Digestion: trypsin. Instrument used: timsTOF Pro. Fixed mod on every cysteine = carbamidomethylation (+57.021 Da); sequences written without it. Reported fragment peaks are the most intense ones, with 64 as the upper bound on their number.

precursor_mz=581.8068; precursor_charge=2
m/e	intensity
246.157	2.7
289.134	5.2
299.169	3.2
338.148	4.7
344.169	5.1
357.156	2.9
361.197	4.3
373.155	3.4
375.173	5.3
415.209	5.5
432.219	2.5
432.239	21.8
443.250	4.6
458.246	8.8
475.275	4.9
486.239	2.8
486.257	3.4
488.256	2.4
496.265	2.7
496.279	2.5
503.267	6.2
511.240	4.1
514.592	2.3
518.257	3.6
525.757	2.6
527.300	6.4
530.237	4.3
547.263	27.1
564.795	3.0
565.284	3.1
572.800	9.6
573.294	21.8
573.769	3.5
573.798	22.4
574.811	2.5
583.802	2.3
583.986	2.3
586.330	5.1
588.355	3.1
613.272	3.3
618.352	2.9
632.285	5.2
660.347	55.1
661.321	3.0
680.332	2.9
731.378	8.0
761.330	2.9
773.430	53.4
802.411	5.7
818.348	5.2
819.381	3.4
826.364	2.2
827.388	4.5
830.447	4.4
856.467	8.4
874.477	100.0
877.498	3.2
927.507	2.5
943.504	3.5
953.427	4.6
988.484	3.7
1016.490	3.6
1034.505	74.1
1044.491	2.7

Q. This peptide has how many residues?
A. The peptide has 9 residues.

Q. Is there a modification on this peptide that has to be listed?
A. No, none.

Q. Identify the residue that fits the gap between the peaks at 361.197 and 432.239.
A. Gap: 71.042 | Match: alanine (A) | Residue mass: 71.037

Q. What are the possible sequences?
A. {"KCTIIDAWR": "99%"}

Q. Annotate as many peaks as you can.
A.
| m/z | ion |
|---|---|
| 874.477 | y7 |
| 1034.505 | y8 |
| 660.347 | y5 |
| 773.430 | y6 |
| 547.263 | y4 |
| 573.798 | prec-NH3²⁺ isotope |
| 573.294 | prec-NH3²⁺ |
| 432.239 | y3 |
| 572.800 | prec-H2O²⁺ |
| 856.467 | y7-H2O |
| 731.378 | b6 |
| 503.267 | b4 |
| 802.411 | b7 |
| 415.209 | y3-NH3 |
| 375.173 | int(CTI) |
| 289.134 | b2 |
| 344.169 | y2-NH3 |
| 443.250 | int(TIID) |
| 361.197 | y2 |
| 530.237 | y4-NH3 |
| 988.484 | b8 |
| 1016.490 | y8-H2O |
| 373.155 | b3-NH3 |
| 486.239 | b4-NH3 |
| 488.256 | int(CTII) |

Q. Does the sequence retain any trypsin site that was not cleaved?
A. Cleavage did not occur after K1; the total is 1.

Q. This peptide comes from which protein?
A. Poly [ADP-ribose] polymerase (EDS130_LOCUS13543, A0A814EN69, Adineta ricciae), residues 388 to 396 (other genes whose proteins hold it: 1).